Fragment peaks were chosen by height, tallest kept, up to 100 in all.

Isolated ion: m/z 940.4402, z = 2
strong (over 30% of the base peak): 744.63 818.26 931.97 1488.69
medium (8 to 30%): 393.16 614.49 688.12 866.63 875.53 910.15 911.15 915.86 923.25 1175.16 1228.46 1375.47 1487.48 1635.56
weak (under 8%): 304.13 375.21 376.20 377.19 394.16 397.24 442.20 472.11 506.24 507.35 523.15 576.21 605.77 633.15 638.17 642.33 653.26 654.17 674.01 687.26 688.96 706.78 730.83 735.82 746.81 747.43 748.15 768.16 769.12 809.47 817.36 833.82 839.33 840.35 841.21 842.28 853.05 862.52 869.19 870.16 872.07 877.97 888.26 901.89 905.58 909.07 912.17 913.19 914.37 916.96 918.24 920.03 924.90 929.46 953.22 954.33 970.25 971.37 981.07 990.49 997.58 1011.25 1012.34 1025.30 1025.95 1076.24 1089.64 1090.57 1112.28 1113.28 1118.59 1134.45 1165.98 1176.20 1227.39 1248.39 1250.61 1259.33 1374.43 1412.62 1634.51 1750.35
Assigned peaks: 393.16: y3+ | 506.24: y4+ | 653.26: y5+ | 768.16: y6+ | 869.19: y7+ | 970.25: y8+ | 633.15: b3+ | 910.15: b5+ | 1011.25: b6+ | 1112.28: b7+ | 1227.39: b8+ | 1374.43: b9+ | 1487.48: b10+ | 376.20: y3-NH3+ | 377.19: y3-NH3+ isotope | 507.35: y4+ isotope
Possible peptides:
* [+229.1629]-C[+57.0215]NENYTTDFIFNL	99%
Modified residues: a TMT 6/10/11-plex tag on the N-terminus and carbamidomethylation on C1 | Elemental formula: C81[13C]4H123N18[15N]O27S | Precursor error: -0.1 ppm | Share of listed intensity explained: 12% | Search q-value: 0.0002 | Protein match: ATP-dependent 6-phosphofructokinase, muscle type (Pfkm, P47857) | Location: 631-643 | Protein's organism: Mus musculus | Peptide ends: one end was not made by the enzyme | Residues the ladder does not order: C1-E3, N4-Y5, F11-L13

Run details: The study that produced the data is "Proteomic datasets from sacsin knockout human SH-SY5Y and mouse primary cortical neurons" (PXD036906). The origin of the sample is Mus musculus. Digestion protease: trypsin. Spectra were acquired by CID fragmentation. Low-resolution MS/MS; allow 0.5 m/z on fragment masses.